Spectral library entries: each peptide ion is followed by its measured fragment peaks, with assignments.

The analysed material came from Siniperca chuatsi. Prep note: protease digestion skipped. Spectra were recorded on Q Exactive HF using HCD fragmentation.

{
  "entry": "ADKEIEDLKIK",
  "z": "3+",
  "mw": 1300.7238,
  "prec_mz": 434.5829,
  "peakList": [[101.0713,3],[102.0553,15,"E immonium"],[110.0714,9],[115.0504,4],[115.0865,3],[116.0709,6],[120.0809,9],[129.1023,100,"y_1-H2O"],[130.0865,11,"y_1-NH3"],[136.0757,23],[141.0659,11],[143.1177,3],[147.1127,17,"y_1"],[150.0581,3],[154.0433,3],[159.0764,10,"a_2"],[161.1286,4],[182.0810,3],[187.0711,6,"b_2"],[197.1286,4],[197.1645,4],[201.1237,7],[202.0647,6],[213.1232,3],[215.1386,7],[219.1484,3],[226.1181,10],[232.1653,19],[240.1339,6],[242.1859,8,"y_2-H2O"],[244.1286,6],[251.1917,22,"y_4++"],[260.1967,16,"y_2"],[265.1522,9],[296.1595,5],[315.1664,5,"b_3"],[347.1915,4],[360.1543,3],[364.2198,3,"y_6-H2O++"],[373.1736,4,"internal-DKE"],[388.2918,11,"y_3"],[411.2266,3],[417.2389,5],[419.7258,3],[426.1951,5,"b_4-H2O"],[428.2389,4],[428.7347,3],[437.2427,5],[444.2092,11,"b_4"],[470.2994,5,"internal-DLKI"],[494.2588,5],[501.3768,7,"y_4"],[511.2863,3],[529.2923,3],[557.2916,4,"b_5"],[558.3318,4,"y_9++"],[581.3278,3],[583.2846,3],[591.3138,12],[615.8493,4,"y_10++"],[616.4104,8],[745.4468,6,"y_6"],[858.5214,3,"y_7"],[987.5637,3,"y_8"]]
}
Confidence: high

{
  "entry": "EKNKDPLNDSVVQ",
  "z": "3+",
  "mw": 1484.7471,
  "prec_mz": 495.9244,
  "peakList": [[101.0714,7,"Q immonium"],[102.0556,7,"a_1"],[110.0719,5],[116.0712,6],[120.0809,4],[127.0327,5],[129.1025,47],[130.0501,67,"y_1-NH3"],[132.1020,7],[136.0753,4],[145.1010,5],[147.0765,81,"y_1"],[159.1122,3],[173.0953,4],[183.1493,7],[198.1238,3],[199.1070,3],[199.1803,8],[200.0490,15],[200.1387,3],[201.1228,3],[202.0645,100],[202.0833,4],[203.1387,3],[211.1435,4],[214.0650,9],[216.0798,7],[216.1341,7],[226.1170,3],[229.1178,3,"y_2-NH3"],[230.0763,4],[240.1340,8,"b_2-H2O"],[246.1449,9,"y_2"],[258.1476,6,"b_2"],[262.1393,4],[276.1601,9],[294.1694,3],[299.0968,4],[325.1859,3,"internal-PLN"],[349.1702,4],[353.6909,3],[372.2236,3],[433.2271,3],[440.2130,6,"internal-DPLN"],[477.2135,36],[487.7475,3],[518.7540,3,"b_9-H2O++"],[527.7600,3,"b_9++"],[553.7590,4],[562.2728,9,"b_10-H2O++"],[571.2803,4,"b_10++"],[594.2894,2],[597.3009,4,"b_5-H2O"],[606.8165,5],[611.8049,3,"b_11-H2O++"],[612.3051,3,"b_11-NH3++"],[615.3042,3,"b_5"],[630.8083,4],[787.3923,3],[799.3618,3],[805.4431,4],[825.4314,4,"b_7"],[884.4343,3],[912.4457,5]]
}
Confidence: fairly high